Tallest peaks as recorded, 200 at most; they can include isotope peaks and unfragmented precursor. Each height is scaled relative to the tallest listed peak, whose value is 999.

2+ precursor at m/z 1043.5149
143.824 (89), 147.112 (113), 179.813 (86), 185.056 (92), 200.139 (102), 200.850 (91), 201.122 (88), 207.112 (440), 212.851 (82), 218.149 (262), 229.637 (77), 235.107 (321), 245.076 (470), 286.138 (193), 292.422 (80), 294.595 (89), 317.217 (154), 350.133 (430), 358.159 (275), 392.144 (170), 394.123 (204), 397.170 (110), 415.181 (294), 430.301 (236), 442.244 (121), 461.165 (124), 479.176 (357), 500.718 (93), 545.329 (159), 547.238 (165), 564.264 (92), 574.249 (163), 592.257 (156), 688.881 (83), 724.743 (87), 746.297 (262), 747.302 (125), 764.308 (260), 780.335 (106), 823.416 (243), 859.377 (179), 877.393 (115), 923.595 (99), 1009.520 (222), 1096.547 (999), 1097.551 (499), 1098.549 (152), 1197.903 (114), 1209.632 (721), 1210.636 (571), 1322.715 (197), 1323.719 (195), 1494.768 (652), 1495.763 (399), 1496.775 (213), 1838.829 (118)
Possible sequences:
1. SFDELGDIISSVYDDLVAK, probability 0.99
Molecular formula: C93H144N20O34
Precursor error: -0.1 ppm
Cleavages seen: 14 of 18
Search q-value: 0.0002
Organism: Sparus aurata
Measured neutral mass: 2085.015 Da
Marked peaks:
y1	147.112
y2	218.149
y3	317.217
y4	430.301
y5	545.329
y7	823.416
y9	1009.520
y10	1096.547
y11	1209.632
y12	1322.715
y14	1494.768
b2	235.107
b3	350.133
b4	479.176
b5	592.257
b7	764.308
b8	877.393
y2-18	200.139
y2-17	201.122
b4-18	461.165
b5-18	574.249
b7-18	746.297
b8-18	859.377
a2	207.112
a5	564.264
int(DE)	245.076
int(LGD)	286.138
int(DEL)	358.159
int(FDE)	392.144
int(YDD)	394.123
int(DELG)	415.181
b7-18+i	747.302
y10+i	1097.551
y10+2i	1098.549
y11+i	1210.636
y12+i	1323.719
y14+i	1495.763
y14+2i	1496.775

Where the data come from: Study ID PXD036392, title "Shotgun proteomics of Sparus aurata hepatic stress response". Source species: Sparus aurata. Proteins were proteolysed with trypsin. Analysis was carried out on Q Exactive.